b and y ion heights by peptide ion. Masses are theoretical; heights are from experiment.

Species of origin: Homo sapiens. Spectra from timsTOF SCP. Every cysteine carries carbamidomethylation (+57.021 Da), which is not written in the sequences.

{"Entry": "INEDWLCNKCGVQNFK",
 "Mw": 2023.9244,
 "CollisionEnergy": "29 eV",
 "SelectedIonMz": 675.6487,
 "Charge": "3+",
 "Mz": [228.134, 357.177, 408.224, 426.705, 472.204, 627.790, 658.283, 692.373, 777.371, 899.406, 956.427],
 "h": [35.3, 78.8, 75.3, 23.5, 52.9, 96.5, 27.1, 42.4, 91.7, 82.4, 100.0],
 "label": ["b2+", "b3+", "y3+", "y7++", "b4+", "y10++", "b5+", "y6+", "y12++", "y14++", "y15++"]}

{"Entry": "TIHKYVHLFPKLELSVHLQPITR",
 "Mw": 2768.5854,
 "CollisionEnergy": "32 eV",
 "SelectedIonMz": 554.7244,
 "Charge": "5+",
 "Mz": [276.167, 352.198, 389.251, 432.756, 440.245, 480.293, 482.290, 486.303, 496.787, 525.806, 570.322, 582.348, 614.362, 643.356, 646.870, 703.412, 727.446, 739.438, 742.425, 767.459, 815.986, 864.505, 879.484, 904.017, 963.573, 1050.605, 1139.636, 1163.690],
 "h": [8.8, 20.2, 19.9, 33.9, 26.0, 11.4, 16.4, 100.0, 24.0, 14.9, 28.1, 39.5, 29.0, 22.2, 14.3, 6.1, 25.4, 11.7, 17.2, 6.4, 17.0, 10.8, 5.8, 10.2, 12.0, 3.8, 5.8, 12.3],
 "label": ["y2+", "b3+", "y3+", "y7++", "b7++", "b4+", "y8++", "y4+", "b8++", "y9++", "b9++", "y10++", "y5+", "b5+", "y11++", "y12++", "y6+", "b12++", "b6+", "y13++", "y14++", "y7+", "b7+", "b15++", "y8+", "y9+", "b9+", "y10+"]}

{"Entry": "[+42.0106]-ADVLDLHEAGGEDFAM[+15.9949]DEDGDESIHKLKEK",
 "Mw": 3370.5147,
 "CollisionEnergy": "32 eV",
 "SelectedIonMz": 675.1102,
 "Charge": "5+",
 "Mz": [229.082, 276.155, 328.150, 391.748, 404.250, 448.290, 468.227, 491.806, 517.334, 556.261, 556.327, 613.841, 625.288, 642.351, 645.429, 699.865, 764.386, 782.488, 791.855, 806.404, 821.900, 895.417, 895.572, 930.936, 935.447, 982.604, 1004.470, 1006.484, 1061.984, 1063.505, 1283.566],
 "h": [46.5, 48.1, 94.6, 73.2, 11.2, 29.4, 38.5, 36.9, 42.8, 43.3, 47.1, 26.2, 24.1, 54.0, 42.2, 82.9, 100.0, 37.4, 52.9, 17.7, 95.2, 34.2, 13.9, 36.4, 24.1, 35.3, 44.4, 47.1, 33.2, 33.2, 12.8],
 "label": ["b2+", "y2+", "b3+", "y6++", "y3+", "y7++", "b8++", "y8++", "y4+", "b5+", "y9++", "y10++", "b12++", "y11++", "y5+", "y12++", "y13++", "y6+", "b15++", "b7+", "y14++", "y15++", "y7+", "y16++", "b8+", "y8+", "y17++", "b9+", "y18++", "b10+", "y23++"]}

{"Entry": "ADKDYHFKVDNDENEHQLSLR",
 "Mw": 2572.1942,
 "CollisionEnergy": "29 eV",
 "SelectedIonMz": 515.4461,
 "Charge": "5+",
 "Mz": [375.235, 377.222, 430.193, 488.319, 498.765, 503.243, 593.257, 616.378, 620.799, 677.821, 730.315, 735.334, 753.437, 848.916, 882.479, 996.522],
 "h": [38.0, 88.0, 60.9, 41.3, 100.0, 81.5, 75.0, 57.6, 9.8, 70.7, 10.9, 62.0, 54.3, 53.3, 52.2, 31.5],
 "label": ["y3+", "y6++", "b4+", "y4+", "y8++", "b8++", "b5+", "y5+", "y10++", "y11++", "b6+", "y12++", "y6+", "y14++", "y7+", "y8+"]}